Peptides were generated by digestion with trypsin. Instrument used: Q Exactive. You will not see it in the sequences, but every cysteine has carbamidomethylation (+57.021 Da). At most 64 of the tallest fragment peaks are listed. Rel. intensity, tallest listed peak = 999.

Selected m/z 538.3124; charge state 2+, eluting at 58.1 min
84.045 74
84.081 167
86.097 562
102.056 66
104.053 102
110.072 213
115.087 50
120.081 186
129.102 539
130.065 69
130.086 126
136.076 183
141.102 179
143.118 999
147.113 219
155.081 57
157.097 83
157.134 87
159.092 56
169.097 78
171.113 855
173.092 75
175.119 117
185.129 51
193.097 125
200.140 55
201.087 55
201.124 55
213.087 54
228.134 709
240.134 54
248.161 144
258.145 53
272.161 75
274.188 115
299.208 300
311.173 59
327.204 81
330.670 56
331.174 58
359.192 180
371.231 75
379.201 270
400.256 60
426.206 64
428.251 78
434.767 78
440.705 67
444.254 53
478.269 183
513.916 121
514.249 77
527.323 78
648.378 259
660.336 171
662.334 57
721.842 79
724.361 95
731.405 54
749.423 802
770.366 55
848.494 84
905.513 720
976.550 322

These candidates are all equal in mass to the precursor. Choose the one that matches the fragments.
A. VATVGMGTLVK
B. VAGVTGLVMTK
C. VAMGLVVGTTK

It is B, VAGVTGLVMTK.

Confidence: 0.99
Annotated peaks:
- immonium K-NH3, 84.081
- immonium L/I, 86.097
- immonium M, 104.053
- y1-H2O, 129.102
- y1-NH3, 130.086
- a2, 143.118
- y1, 147.113
- int. GV, 157.097
- b2, 171.113
- a3, 200.140
- int. VT, 201.124
- b3, 228.134
- int. GVT-H2O, 240.134
- y2, 248.161
- int. GVT, 258.145
- int. TGL, 272.161
- a4, 299.208
- b4, 327.204
- int. VTGL, 371.231
- y3, 379.201
- a5, 400.256
- b5, 428.251
- y9-H2O++, 444.254
- y4, 478.269
- y6, 648.378
- y7-H2O, 731.405
- y7, 749.423
- y8, 848.494
- y9, 905.513
- y10, 976.550